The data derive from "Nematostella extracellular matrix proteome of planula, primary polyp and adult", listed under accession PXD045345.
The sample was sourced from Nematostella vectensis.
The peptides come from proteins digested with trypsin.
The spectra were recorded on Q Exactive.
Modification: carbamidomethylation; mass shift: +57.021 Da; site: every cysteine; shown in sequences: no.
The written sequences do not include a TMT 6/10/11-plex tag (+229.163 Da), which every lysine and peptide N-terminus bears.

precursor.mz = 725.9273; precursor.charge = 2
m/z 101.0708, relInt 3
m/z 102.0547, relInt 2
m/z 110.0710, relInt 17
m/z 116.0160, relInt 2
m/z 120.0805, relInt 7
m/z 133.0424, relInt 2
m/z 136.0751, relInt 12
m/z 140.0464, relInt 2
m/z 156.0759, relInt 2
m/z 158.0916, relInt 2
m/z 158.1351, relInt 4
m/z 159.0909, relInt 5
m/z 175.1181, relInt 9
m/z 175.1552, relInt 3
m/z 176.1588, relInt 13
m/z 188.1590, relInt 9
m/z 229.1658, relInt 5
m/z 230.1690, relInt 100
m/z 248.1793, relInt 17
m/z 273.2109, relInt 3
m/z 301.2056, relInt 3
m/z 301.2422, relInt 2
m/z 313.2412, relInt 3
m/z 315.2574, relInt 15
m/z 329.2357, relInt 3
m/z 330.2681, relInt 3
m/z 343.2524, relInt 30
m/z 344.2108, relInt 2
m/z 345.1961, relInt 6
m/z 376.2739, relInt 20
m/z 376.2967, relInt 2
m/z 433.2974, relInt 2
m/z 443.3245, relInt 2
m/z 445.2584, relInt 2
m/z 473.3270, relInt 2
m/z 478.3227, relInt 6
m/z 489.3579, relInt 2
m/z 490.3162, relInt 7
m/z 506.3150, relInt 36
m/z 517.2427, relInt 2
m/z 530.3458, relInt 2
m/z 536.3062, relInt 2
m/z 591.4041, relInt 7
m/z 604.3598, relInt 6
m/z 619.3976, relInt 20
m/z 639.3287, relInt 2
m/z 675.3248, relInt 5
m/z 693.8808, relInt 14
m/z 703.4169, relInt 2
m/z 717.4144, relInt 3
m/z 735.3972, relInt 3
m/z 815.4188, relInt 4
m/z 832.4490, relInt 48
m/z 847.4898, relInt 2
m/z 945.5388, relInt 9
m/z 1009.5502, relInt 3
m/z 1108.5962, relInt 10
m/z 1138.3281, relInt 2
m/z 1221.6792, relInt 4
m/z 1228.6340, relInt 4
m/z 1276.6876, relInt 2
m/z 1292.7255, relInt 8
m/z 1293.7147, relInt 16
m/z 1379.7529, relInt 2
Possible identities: {"LYLPMNNK": 0.99}
Mods: only the fixed ones
From protein: CFA20 domain-containing protein (NEMVEDRAFT_v1g190658, A7SJZ7)
Position in protein: 183-190
Protein's organism: Nematostella vectensis
Measured neutral mass: 1449.840 Da
Residues whose order the peaks leave open: none
Ion assignments:
ion	m/z
y1 +K	376.2739
y2 +N	490.3162
y3 +N	604.3598
y4 +M	735.3972
y5 +P	832.4490
y6 +L	945.5388
y7 +Y	1108.5962
b1 +L	343.2524
b2 +Y	506.3150
b3 +L	619.3976
b5 +PM	847.4898
y5-NH3	815.4188
a1	315.2574
a2	478.3227
a3	591.4041
parent-NH3++	717.4144
Y immonium	136.0751
intact tag	230.1690